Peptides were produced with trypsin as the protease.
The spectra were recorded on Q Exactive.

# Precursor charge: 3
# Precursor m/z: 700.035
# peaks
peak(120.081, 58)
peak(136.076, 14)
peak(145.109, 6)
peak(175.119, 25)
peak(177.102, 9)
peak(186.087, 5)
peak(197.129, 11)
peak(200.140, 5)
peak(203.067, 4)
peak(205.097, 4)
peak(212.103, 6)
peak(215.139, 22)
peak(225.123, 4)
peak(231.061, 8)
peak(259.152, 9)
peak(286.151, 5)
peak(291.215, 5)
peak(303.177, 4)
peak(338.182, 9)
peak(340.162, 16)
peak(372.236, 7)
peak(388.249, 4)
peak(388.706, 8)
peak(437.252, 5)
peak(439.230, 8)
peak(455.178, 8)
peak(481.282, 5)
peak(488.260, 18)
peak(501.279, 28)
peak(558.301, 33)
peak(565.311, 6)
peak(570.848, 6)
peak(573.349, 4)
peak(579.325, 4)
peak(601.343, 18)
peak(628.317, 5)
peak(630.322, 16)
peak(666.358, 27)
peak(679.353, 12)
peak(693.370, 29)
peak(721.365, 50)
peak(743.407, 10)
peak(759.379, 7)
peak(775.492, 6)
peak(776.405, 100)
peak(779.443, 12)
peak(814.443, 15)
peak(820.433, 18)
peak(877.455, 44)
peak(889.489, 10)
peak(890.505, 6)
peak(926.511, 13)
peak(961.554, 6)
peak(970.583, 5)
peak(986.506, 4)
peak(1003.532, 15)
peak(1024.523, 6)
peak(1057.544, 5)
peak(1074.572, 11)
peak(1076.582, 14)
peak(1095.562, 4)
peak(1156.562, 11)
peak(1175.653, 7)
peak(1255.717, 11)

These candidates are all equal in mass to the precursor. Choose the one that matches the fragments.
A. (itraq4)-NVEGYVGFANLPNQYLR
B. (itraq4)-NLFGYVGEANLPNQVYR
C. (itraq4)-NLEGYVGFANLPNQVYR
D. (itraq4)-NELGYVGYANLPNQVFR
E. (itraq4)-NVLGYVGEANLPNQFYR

Option C.

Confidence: very high
Fragment annotation: {"776.405": "y6", "120.081": "Imm-F", "721.365": "b5", "877.455": "b7", "558.301": "b4", "693.370": "a5", "501.279": "b3", "175.119": "y1", "820.433": "b6", "340.162": "int(PNQ)", "1003.532": "y8", "136.076": "Imm-Y", "679.353": "y5", "1074.572": "y9", "889.489": "y7", "259.152": "b1", "338.182": "y2", "177.102": "int(GF-28)", "439.230": "int(NLPN)", "388.706": "y6^2+", "759.379": "y6-17", "372.236": "b2", "212.103": "int(PN)", "565.311": "y4", "1024.523": "b8", "145.109": "tag ion", "1057.544": "y9-17", "186.087": "int(AN)", "437.252": "y3", "986.506": "y8-17", "205.097": "int(GF)", "1095.562": "b9"}